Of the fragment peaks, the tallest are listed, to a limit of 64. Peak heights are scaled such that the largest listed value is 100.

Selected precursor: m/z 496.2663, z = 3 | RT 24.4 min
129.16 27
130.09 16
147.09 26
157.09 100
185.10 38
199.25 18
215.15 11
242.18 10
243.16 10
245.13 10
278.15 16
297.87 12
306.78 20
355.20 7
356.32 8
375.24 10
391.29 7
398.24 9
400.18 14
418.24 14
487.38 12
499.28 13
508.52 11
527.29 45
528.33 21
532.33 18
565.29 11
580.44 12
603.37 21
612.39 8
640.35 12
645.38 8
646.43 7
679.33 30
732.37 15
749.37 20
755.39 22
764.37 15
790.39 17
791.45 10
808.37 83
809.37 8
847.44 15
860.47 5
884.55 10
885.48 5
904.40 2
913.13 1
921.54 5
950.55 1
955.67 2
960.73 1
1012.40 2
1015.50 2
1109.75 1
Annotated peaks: 129.16 [y1-H2O] | 147.09 [y1] | 242.18 [a2 or y2-H2O] | 243.16 [y2-NH3] | 398.24 [b3] | 400.18 [y4-H2O] | 418.24 [y4] | 499.28 [a4] | 527.29 [b4] | 528.33 [b4 13C] | 532.33 [y5] | 603.37 [y6] | 612.39 [a5] | 640.35 [b5] | 732.37 [y7] | 755.39 [b6] | 847.44 [y8] | 884.55 [b7] | 885.48 [b7 13C] | 955.67 [b8]
Possible identities: {"LRQELDEANGTIK": 0.99}
Modified residues: none
Calculated monoisotopic mass: 1485.7787 Da
Mass error: -1.1 ppm
Share of listed intensity explained: 37%
Bond coverage: 8 of 12
Residues whose order the peaks leave open: L1-Q3, G10-I12

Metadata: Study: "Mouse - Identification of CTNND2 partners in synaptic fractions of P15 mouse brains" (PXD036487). The sample was prepared from Mus musculus. The proteins underwent trypsin digestion. The mass spectrometer used was Orbitrap Fusion, with HCD as the fragmentation method. Fragment tolerance: 0.5 m/z.